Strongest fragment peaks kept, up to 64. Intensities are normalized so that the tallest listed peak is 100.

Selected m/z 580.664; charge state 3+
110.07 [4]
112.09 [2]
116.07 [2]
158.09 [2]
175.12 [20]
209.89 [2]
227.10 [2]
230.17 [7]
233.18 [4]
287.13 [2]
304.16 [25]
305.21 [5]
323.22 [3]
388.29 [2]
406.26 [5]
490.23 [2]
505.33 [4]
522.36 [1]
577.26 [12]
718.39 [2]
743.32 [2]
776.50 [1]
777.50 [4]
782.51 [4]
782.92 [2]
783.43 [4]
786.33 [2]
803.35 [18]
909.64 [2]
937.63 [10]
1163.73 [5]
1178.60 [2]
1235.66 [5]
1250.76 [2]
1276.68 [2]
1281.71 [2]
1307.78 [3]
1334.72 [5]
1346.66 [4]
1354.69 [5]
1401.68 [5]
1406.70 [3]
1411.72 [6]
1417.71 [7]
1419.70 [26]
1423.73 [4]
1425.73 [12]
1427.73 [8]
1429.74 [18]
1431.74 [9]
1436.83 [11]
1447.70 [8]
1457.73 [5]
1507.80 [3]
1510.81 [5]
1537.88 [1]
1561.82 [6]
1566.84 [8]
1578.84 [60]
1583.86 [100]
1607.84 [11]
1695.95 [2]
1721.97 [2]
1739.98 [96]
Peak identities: 112.09 is R-NH3 immonium | 158.09 is y1-NH3+ | 175.12 is y1+ | 287.13 is y2-NH3+ | 304.16 is y2+ | 305.21 is tag ion | 406.26 is b1+ | 490.23 is y4+ | 505.33 is b2+ | 577.26 is y5+ | 783.43 is b9++ | 786.33 is y7-NH3+ | 803.35 is y7+ | 909.64 is a3+ | 937.63 is b3+ | 1163.73 is b5+ | 1235.66 is y8+ | 1250.76 is b6+ | 1307.78 is b7+ | 1334.72 is y9+ | 1436.83 is b8+ | 1739.98 is prec+
Proposed sequence: [+304.2071]-TVK[+304.2071]PESGEER, confident, 99%
Intensity explained: 40% | Backbone bonds with an ion: 8 of 9 | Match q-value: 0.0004 | Source protein: Autophagy-related protein 2 homolog B isoform X2 (ATG2B, A0A9F2R7M4) | Position in protein: 1320-1329 | Organism: Python bivittatus | Neutral mass: 1738.970 Da

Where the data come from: The sample was sourced from Python bivittatus. Cleavage enzyme: trypsin. Instrument = Q Exactive HF-X. Fragment peaks have been charge-reduced to 1+ wherever their charge could be determined.